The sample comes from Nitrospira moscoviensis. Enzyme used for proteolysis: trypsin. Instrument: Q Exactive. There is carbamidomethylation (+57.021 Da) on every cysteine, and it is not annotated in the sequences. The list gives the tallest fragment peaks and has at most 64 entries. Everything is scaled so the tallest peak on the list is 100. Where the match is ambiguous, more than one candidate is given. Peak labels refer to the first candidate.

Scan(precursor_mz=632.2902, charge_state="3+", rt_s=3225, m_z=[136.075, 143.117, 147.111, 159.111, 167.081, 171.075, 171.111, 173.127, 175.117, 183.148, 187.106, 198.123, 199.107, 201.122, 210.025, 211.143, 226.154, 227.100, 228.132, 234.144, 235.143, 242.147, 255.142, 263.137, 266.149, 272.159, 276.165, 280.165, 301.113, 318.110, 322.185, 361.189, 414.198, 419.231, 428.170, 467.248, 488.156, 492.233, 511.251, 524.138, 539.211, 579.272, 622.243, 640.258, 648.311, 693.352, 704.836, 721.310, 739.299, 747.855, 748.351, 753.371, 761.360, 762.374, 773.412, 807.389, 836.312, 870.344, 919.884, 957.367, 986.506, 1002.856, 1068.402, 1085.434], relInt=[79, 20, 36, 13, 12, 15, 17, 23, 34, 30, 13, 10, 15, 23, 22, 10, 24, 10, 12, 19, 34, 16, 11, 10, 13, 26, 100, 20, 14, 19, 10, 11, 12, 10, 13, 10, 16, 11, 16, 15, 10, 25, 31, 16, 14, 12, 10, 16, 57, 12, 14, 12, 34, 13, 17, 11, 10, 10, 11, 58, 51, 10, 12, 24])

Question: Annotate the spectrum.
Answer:
y1: 175.117
y2: 276.165
y4: 492.233
y5: 579.272
y6: 739.299
y7: 870.344
y8: 957.367
y9: 1085.434
b2: 171.111
b3: 228.132
b5: 414.198
b6: 511.251
y9-NH3: 1068.402
b8-H2O: 693.352
a2: 143.117
int GGDA: 301.113

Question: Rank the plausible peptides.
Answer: IGGDAPISVQSMCSTDTR
Estimated confidence: 0.99

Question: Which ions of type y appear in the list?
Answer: y1, y2, y4, y5, y6, y7, y8 and y9.

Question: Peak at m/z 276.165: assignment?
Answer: Ion y2 is the peak at m/z 276.165: the last 2 residues (TR), charge 1+.

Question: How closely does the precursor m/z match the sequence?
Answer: Using the theoretical m/z of 632.2926, one obtains an error of -3.8 ppm.

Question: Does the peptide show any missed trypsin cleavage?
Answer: None present.